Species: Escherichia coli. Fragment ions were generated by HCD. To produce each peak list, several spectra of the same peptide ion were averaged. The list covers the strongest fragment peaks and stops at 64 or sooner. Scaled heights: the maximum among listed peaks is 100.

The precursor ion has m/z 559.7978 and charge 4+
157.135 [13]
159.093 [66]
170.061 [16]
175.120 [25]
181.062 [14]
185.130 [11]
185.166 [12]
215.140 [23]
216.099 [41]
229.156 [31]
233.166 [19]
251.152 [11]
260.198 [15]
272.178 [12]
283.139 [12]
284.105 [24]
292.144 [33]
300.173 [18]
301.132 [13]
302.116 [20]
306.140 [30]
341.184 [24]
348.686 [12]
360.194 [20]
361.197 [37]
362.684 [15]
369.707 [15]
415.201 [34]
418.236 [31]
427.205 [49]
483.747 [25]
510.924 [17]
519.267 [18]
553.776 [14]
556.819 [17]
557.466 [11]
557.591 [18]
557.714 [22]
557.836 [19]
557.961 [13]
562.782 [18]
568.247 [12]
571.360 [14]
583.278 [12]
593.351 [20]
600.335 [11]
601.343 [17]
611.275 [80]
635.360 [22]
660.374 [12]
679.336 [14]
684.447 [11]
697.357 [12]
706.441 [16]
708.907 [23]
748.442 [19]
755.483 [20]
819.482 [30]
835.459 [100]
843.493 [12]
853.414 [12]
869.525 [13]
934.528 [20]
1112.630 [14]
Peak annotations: 260.20: y2; 593.35: y4; 843.49: y6; 1112.63: y9; 556.82: y9^2; 600.34: y10^2; 611.28: b5; 306.14: b5^2; 362.68: b6^2; 427.21: b7^2; 483.75: b8^2; 519.27: b9^2; 562.78: b10^2; 697.36: b13^2; 510.92: b14^3; 553.78: b10-18^2; 583.28: a5; 159.09: immonium W
Rank 1: ERMGHIELASPTAHIWFLK
Reliability: firm
Also possible: none in contention
Formula: C103H158N28O26S
Matched intensity: 32%
Protein's organism: Escherichia coli
Residues whose order the peaks leave open: E1-H5, P11-A13, W16-F17, L18-K19